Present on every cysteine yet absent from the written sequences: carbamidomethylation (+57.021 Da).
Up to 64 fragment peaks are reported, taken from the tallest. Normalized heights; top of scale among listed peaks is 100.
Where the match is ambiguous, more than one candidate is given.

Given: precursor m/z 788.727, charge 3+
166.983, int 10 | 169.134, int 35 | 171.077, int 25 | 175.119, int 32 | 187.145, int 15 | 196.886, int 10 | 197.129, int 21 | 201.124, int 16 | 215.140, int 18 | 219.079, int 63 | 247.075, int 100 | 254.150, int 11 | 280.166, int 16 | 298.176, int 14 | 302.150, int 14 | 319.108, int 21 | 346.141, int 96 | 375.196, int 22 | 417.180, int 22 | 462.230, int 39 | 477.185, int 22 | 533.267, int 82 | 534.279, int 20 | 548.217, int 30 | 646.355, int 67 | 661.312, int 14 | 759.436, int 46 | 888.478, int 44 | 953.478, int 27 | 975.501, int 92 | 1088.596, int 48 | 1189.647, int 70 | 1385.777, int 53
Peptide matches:
1. DMVMAISACPVTISEILASAER (prob. 99%)
Modified residues: only the fixed ones; Monoisotopic mass: 2363.1535 Da; Matched intensity: 89%; Backbone bonds with an ion: 16 of 21; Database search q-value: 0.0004; Source protein: RNA polymerase sigma factor RpoD (rpoD1, Q1LK43); Protein positions: 364-385; Neutral mass: 2363.159 Da
Peak assignments:
247.075: b2
346.141: b3
975.501: y9
533.267: y5
1189.647: y11
646.355: y6
219.079: a2
1385.777: y13
1088.596: y10
759.436: y7
888.478: y8
462.230: y4
169.134: int(PV-CO)
175.119: y1
548.217: b5
477.185: b4
375.196: y3
197.129: int(PV)
319.108: int(SAC)
215.140: int(TI)
280.166: int(PVT-H2O)
201.124: int(IS)
187.145: int(TI-CO)
661.312: b6
298.176: int(PVT)

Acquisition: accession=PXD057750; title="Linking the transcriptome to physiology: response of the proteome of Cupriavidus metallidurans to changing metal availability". Biological source: Cupriavidus metallidurans CH34. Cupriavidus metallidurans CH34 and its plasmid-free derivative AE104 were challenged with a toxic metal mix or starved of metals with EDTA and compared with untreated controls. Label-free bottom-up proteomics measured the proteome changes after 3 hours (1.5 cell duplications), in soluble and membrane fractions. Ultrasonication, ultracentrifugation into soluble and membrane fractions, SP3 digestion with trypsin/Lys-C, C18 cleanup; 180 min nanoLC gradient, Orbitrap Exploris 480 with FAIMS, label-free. Recorded for this sample: medium: Tris-buffered mineral salt medium with sodium gluconate. Digested with trypsin. Spectra were acquired by HCD fragmentation; the instrument was Orbitrap Exploris 480.